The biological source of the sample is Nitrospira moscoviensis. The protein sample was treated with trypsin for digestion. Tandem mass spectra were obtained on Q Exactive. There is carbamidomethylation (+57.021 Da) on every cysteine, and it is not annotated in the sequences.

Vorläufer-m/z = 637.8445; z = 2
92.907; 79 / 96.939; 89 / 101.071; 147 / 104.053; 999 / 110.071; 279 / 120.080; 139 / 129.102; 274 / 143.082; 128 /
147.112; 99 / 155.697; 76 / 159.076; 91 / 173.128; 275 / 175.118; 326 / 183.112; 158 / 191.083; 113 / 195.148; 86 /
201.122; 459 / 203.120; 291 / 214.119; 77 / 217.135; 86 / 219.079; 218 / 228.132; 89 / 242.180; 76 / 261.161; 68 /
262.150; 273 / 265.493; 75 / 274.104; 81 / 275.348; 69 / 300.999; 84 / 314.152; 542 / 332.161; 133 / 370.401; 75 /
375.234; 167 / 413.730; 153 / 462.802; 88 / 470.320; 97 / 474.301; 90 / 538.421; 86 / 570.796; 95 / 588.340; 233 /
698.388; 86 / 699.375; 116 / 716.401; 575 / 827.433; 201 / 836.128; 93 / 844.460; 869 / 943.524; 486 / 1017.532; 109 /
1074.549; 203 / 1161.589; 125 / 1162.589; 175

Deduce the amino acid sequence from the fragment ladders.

The precursor's neutral mass is 1273.674 Da, given m/z 637.8445 and charge 2+.

y ladder, starting at 19.018 for water plus a proton, read from the C-terminus:
y1 175.118: +156.100 = R
y2 262.150: +87.032 = S
y3 375.234: +113.084 = L/I
y4 474.301: +99.067 = V
y5 588.340: +114.039 = N
y6 716.401: +128.061 = Q
y7 844.460: +128.059 = Q
y8 943.524: +99.064 = V
y10 1161.589: +218.065 = a gap, perhaps A + M(+15.99), or M + S
Intact peptide (MH+) less the final y ion: 113.09 = L/I

Take a proton (1.007) as the start and read the b series from the N-terminus:
b2 201.122: +200.115 = a gap, perhaps L/I + S, or T + V
b3 332.161: +131.039 = M

Between the cleavages of b 201.122 and y 1161.589, by the precursor mass: 87.02 = S

The peptide ISMVQQNVLSR is the match, with a theoretical mass of 1273.681 Da. The steps do not tell L from I, so the letters chosen there are not shown by the ladders.

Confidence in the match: near certain
Fragment assignments: 101.071: Q immonium, 104.053: M immonium, 173.128: a2+, 175.118: y1+, 183.112: b2-H2O+, 191.083: int(SM-CO), 201.122: b2+, 214.119: int(NV), 219.079: int(SM), 228.132: int(VQ), 262.150: y2+, 314.152: b3-H2O+, 332.161: b3+, 375.234: y3+, 413.730: y7-H2O++, 474.301: y4+, 588.340: y5+, 698.388: y6-H2O+, 699.375: y6-NH3+, 716.401: y6+, 827.433: y7-NH3+, 844.460: y7+, 943.524: y8+, 1161.589: y10+, 1162.589: y10+ iso1